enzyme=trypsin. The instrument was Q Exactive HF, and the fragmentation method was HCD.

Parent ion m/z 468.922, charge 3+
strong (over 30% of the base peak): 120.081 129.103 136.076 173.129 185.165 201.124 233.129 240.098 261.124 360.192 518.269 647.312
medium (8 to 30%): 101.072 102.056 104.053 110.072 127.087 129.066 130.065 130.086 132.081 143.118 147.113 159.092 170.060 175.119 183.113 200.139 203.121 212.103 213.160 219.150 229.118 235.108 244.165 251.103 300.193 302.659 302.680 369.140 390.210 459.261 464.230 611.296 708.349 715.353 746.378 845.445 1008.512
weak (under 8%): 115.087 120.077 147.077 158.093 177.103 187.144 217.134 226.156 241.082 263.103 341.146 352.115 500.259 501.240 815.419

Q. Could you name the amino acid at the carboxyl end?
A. Arginine [R].

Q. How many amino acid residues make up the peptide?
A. Peptide length = 12 residues.

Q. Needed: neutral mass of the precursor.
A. It comes to 1403.744 Da, via (m/z − 1.00728) × 3.

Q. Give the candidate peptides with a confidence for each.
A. SLVPYVVEQTNR
P(correct): 99%

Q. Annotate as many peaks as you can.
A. immonium Q at 101.072 | immonium E at 102.056 | immonium Y at 136.076 | y1-NH3 at 158.093 | a2 at 173.129 | y1 at 175.119 | b2-H2O at 183.113 | b2 at 201.124 | b3 at 300.193 | VPY internal at 360.192 | y3 at 390.210 | VPYV internal at 459.261 | y4-H2O at 500.259 | y4-NH3 at 501.240 | y4 at 518.269 | y5 at 647.312 | y6 at 746.378 | y7 at 845.445 | y8 at 1008.512

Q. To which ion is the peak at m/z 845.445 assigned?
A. That peak, m/z 845.445, is y7: the last 7 residues (VVEQTNR), charge 1+.